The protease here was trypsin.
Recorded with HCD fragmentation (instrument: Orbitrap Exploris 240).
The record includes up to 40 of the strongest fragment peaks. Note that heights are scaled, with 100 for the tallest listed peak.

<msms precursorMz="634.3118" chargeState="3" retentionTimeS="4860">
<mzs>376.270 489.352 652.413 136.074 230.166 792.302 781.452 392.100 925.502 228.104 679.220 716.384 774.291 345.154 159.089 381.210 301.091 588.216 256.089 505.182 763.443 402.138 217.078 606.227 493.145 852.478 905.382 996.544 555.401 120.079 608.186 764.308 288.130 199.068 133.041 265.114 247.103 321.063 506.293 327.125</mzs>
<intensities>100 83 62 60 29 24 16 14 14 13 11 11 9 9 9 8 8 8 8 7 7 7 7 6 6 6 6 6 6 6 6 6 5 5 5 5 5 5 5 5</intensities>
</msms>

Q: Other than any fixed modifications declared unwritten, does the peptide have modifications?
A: Yes, modified as follows: carbamidomethylation on C3, carbamidomethylation on C4 and a TMT 6/10/11-plex tag on K14.

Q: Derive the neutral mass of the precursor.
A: With 1.00728 as the proton mass, (m/z − 1.00728) × 3 = 1899.914 Da.

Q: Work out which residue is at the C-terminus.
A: K, that is, lysine.

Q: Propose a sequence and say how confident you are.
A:
- WTC(+57.02)C(+57.02)ALLAGSEYLK(+229.16) (0.99)

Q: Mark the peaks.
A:
C(cam) immonium: 133.041
Y immonium: 136.074
W immonium: 159.089
internal SE-H2O: 199.068
internal SE: 217.078
tag ion: 230.166
b2: 288.130
internal C(+57.02)C(+57.02): 321.063
internal C(+57.02)AL: 345.154
y1: 376.270
internal C(+57.02)C(+57.02)A: 392.100
y2: 489.352
internal TC(+57.02)C(+57.02)A: 493.145
internal C(+57.02)C(+57.02)AL: 505.182
b4: 608.186
y3: 652.413
b5: 679.220
y4-H2O: 763.443
a6: 764.308
b6-H2O: 774.291
y4: 781.452
b6: 792.302
b7: 905.382
y6: 925.502
y7: 996.544

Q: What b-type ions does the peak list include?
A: b2, b4, b5, b6 and b7.

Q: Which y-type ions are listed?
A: y1, y2, y3, y4, y6 and y7.

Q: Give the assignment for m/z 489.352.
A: The ion observed at m/z 489.352 is y2. It represents the last 2 residues (LK), charge 1+.

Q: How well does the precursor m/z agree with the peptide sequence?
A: Using the theoretical m/z of 634.3215, one obtains an error of -15.2 ppm.